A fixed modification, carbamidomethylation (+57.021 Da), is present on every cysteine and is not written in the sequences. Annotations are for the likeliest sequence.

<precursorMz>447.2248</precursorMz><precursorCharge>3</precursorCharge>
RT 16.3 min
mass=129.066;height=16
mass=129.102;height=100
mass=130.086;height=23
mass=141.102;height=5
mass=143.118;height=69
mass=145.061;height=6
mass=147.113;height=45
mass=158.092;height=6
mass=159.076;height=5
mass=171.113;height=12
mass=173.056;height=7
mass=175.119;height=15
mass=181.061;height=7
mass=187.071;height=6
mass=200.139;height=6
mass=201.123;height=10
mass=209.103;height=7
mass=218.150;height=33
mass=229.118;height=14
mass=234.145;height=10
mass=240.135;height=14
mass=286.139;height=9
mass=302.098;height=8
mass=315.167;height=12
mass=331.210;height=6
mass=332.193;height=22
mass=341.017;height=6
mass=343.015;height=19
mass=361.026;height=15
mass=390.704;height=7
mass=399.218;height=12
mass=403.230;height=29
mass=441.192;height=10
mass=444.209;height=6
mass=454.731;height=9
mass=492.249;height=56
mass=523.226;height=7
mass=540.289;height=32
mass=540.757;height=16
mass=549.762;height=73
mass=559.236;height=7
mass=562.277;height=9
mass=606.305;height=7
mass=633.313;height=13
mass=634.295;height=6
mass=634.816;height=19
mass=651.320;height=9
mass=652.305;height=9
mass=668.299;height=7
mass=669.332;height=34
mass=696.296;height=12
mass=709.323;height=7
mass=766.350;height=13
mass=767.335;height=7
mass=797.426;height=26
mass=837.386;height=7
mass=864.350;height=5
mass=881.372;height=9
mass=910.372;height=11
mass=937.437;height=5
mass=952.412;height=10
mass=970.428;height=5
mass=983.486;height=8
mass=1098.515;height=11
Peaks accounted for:
129.066	b2
129.102	y1-H2O
130.086	y1-NH3
143.118	int. GI-CO
145.061	int. DG-CO
147.113	y1
159.076	int. GE-CO
171.113	int. GI
173.056	int. DG
187.071	int. GE
200.139	y2-H2O
201.123	y2-NH3
209.103	int. HA
218.150	y2
229.118	int. ID
286.139	int. GID
302.098	int. DGE
315.167	y3-NH3
332.193	y3
390.704	y7-NH3²⁺
399.218	y7²⁺
403.230	y4
444.209	int. GEKE
454.731	y8-H2O²⁺
492.249	y9²⁺
540.289	y5
540.757	y10-H2O²⁺
549.762	y10²⁺
606.305	y11²⁺
634.816	y12²⁺
651.320	y6-H2O
652.305	y6-NH3
669.332	y6
797.426	y7
937.437	b9
983.486	y9
1098.515	y10
ID: AGIDGEKEHANAK, 99%
Calculated mass: 1338.6528 Da | Precursor mass error: -0.2 ppm | Share of listed intensity explained: 76% | Backbone bonds with an ion: 11 of 12 | From protein: Farnesyl pyrophosphate synthase (FDPS, P14324) | Location: 283-295 | Taxon: Homo sapiens | Neutral mass: 1338.653 Da | Order taken from the database: G5-E6

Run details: Species sampled: Homo sapiens. Sample details: clinical group: histologically normal; time: fetal; material: liver; extract: basic reversed-phase peptide fractionation; method: basic reversed-phase fractionation, LTQ Orbitrap Elite; fraction: 14. Fragmentation by HCD.